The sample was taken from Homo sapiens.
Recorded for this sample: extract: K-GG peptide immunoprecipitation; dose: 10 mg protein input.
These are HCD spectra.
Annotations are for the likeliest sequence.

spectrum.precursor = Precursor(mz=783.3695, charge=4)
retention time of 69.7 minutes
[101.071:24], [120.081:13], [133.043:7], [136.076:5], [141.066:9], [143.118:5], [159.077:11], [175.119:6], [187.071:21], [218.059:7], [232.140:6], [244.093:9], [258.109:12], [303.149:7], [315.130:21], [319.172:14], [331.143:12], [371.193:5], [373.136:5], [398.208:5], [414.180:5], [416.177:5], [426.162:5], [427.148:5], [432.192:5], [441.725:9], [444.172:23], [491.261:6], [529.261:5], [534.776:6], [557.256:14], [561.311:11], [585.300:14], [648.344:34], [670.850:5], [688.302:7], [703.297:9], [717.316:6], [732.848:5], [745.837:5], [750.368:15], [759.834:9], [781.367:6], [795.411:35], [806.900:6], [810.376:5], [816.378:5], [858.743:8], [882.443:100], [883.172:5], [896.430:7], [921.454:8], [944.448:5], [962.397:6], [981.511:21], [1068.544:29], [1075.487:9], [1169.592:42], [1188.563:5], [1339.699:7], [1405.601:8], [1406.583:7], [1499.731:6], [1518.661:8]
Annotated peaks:
- imm(Q), 101.071
- b4, 444.172
- b2, 187.071
- b3, 315.130
- b5, 557.256
- imm(F), 120.081
- internal IC[Carbamidomethyl]G, 331.143
- a2, 159.077
- b19²⁺, 1075.487
- b12²⁺, 703.297
- b13²⁺, 759.834
- b12, 1405.601
- b13, 1518.661
- imm(C(cam)), 133.043
- b6, 688.302
- b27²⁺, 1499.731
- b4-H2O, 426.162
- internal DQE, 373.136
- imm(Y), 136.076
- internal C[Carbamidomethyl]GIT, 432.192
- a5, 529.261
- b14²⁺, 816.378
- b4-NH3, 427.148
- internal QEL, 371.193
- a4, 416.177
Plausible peptides: {"ADQELMTYSHDNIIC[Carbamidomethyl]GITSVSFSKSGRL isolated at M+1": 0.55, "ADQELMTYSHDNIIC[Carbamidomethyl]GITSVSFSKSGR[Deamidated]L": 0.30}
Protein's organism: Homo sapiens; Precursor neutral mass: 3129.449 Da (M+1 peak)